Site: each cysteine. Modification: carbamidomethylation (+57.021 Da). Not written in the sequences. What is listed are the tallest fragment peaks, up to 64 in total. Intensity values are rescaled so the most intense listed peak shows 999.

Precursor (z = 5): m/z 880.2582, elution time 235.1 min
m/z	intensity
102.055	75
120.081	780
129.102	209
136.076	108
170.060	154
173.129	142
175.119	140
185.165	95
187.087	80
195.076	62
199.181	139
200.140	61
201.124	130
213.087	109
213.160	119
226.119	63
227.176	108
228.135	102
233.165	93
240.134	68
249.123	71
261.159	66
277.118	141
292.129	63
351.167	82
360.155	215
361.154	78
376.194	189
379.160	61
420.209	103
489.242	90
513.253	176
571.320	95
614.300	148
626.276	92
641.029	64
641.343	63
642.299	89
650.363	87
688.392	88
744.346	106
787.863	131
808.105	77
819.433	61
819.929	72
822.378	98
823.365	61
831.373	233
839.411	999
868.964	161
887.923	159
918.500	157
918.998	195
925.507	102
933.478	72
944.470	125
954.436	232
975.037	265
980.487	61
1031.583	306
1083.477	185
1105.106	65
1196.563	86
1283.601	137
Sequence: (pyro)-QKAEADKNDKAVKDLVVLLFETALLSSGFSLEDPQTHSNR
Certainty: 99%
PTMs: cyclisation to pyroglutamate on the N-terminus
Elemental formula: C193H310N52O65
Monoisotopic mass: 4396.2551 Da
Matched intensity: 79%
Peak assignments: 175.12 = y1, 376.19 = y3, 513.25 = y4, 614.30 = y5, 839.41 = y7, 420.21 = y7^2+, 954.44 = y8, 1083.48 = y9, 1196.56 = y10, 1283.60 = y11, 642.30 = y11^2+, 744.35 = y13^2+, 787.86 = y14^2+, 831.37 = y15^2+, 887.92 = y16^2+, 944.47 = y17^2+, 240.13 = b2, 626.28 = b6, 819.43 = b15^2+, 868.96 = b16^2+, 918.50 = b17^2+, 975.04 = b18^2+, 650.36 = b18^3+, 1031.58 = b19^2+, 1105.11 = b20^2+, 822.38 = y7-NH3, 173.13 = LS-CO internal, 185.17 = LV-CO internal, 199.18 = LL-CO internal, 200.14 = KA internal, 201.12 = LS internal, 213.09 = DP internal, 213.16 = LV internal, 226.12 = PQ internal, 227.18 = LL internal, 233.17 = LF-CO internal, 249.12 = FE-CO internal, 261.16 = LF internal, 277.12 = FE internal, 292.13 = SGF internal, 379.16 = SSGF internal, 102.06 = imm(E), 120.08 = imm(F), 819.93 = b15^2+ isotope, 919.00 = b17^2+ isotope

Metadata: Taxonomy: Homo sapiens. Sample details: material: peripheral blood mononuclear cells; treatment: inflammatory stimulation; extract: nuclear proteins; method: Q Exactive LC-MS/MS. The protease used was trypsin. Ions fragmented via HCD.